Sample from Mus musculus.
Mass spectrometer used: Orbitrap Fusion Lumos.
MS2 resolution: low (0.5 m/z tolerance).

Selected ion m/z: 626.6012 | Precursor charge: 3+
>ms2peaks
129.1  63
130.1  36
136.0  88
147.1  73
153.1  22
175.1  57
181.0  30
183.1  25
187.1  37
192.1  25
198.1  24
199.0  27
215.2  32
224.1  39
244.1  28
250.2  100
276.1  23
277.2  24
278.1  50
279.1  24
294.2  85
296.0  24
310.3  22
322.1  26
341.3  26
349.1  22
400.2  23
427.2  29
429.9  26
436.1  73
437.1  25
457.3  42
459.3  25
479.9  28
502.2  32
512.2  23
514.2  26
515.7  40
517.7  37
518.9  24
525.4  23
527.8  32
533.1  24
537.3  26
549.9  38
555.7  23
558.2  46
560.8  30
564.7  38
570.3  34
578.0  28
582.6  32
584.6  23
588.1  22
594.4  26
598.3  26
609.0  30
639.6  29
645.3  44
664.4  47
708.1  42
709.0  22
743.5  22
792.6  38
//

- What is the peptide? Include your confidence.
  * QS[Phospho]PASPDRDYSHYFK - 90%
* QSPAS[Phospho]PDRDYSHYFK - 5%

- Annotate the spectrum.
  * 129.1 = y1-H2O
* 136.0 = imm Y
* 147.1 = y1
* 198.1 = b2-H3PO4
* 277.2 = y2-NH3
* 294.2 = y2
* 296.0 = b2
* 341.3 = y5++
* 457.3 = y3
* 517.7 = b9++
* 533.1 = b5-H2O
* 558.2 = y8++
* 664.4 = y10++
* 708.1 = y11++
* 743.5 = y12++